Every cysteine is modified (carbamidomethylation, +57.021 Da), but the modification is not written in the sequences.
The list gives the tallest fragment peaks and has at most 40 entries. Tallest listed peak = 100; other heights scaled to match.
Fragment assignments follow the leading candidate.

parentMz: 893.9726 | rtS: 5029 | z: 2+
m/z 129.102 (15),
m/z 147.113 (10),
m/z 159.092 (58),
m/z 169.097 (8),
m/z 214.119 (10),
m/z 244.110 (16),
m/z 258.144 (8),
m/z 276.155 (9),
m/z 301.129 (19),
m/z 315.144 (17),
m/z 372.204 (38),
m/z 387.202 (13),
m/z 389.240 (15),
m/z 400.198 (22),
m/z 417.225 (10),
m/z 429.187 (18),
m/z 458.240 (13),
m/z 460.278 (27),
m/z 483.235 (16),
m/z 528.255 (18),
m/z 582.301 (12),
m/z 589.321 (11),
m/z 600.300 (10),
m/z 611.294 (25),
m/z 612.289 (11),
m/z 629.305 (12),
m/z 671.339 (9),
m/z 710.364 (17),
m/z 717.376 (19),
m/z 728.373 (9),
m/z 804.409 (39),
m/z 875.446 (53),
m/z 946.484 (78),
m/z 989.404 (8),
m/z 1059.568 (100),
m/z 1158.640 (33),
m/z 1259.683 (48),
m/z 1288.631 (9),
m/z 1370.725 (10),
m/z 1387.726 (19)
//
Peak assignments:
y11 1059.57
y10 946.48
immonium W 159.09
y9 875.45
y13 1259.68
y8 804.41
a4 372.20
y12 1158.64
y4 460.28
b6-H2O 611.29
b4 400.20
y7 717.38
internal GGW 301.13
internal GGWQ 429.19
b5 528.26
internal WQ 315.14
b7-H2O 710.36
internal GW 244.11
y3 389.24
a2 129.10
b6 629.31
y5 589.32
y1 147.11
y14-NH3 1370.73
b3 214.12
b7 728.37
y2 276.16
y2-H2O 258.14
Assignment: VGGWQTVLAASGAEALEK, almost certain
Calculated monoisotopic mass: 1785.9261 Da
Precursor error: +2.5 ppm
Explained intensity: 84%
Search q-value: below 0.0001
Source protein: Response regulator (MXAN_7364, Q1CVV1)
Residues the ladder does not order: V1-G3, G12-A13

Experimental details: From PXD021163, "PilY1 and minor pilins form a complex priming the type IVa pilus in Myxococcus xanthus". Species sampled: Myxococcus xanthus DK 1622. Recorded for this sample: strain: DK1622 derivative. enzyme=trypsin. Data acquired on Q Exactive.